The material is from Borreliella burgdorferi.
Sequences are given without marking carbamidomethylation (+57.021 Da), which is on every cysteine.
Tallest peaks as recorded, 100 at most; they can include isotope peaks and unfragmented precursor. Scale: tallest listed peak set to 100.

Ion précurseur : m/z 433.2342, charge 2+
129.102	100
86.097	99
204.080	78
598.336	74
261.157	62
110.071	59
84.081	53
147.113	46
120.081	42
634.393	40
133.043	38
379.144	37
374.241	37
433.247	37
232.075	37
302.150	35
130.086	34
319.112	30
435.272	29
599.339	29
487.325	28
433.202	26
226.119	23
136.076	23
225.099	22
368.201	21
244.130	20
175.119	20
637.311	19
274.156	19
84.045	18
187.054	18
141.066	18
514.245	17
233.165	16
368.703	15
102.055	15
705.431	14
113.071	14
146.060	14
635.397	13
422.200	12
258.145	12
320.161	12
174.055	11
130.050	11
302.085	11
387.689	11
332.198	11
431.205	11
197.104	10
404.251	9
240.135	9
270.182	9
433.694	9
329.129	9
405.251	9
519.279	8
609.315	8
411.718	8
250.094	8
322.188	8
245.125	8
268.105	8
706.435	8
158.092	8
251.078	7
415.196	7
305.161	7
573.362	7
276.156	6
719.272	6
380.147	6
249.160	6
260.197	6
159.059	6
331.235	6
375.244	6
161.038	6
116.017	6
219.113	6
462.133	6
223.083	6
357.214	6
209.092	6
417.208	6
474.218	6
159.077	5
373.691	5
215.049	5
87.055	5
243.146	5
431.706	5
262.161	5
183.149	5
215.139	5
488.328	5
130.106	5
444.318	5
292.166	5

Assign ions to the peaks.
129.102	y1-H2O
86.097	immonium L/I
204.080	a2
261.157	y2
84.081	immonium K-NH3
147.113	y1
120.081	immonium F
634.393	y5
133.043	a1
379.144	b3
374.241	y3
232.075	b2
130.086	y1-NH3
487.325	y4
244.130	y2-NH3
705.431	y6
635.397	y5 M+1
332.198	internal AFL
706.435	y6 M+1
380.147	b3 M+1
375.244	y3 M+1
357.214	y3-NH3
474.218	b4-H2O
87.055	immonium N
243.146	y2-H2O
262.161	y2 M+1
488.328	y4 M+1
130.106	y1-H2O M+1

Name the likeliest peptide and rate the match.
* CAFLLNK (0.99)

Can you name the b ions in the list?
b2 and b3.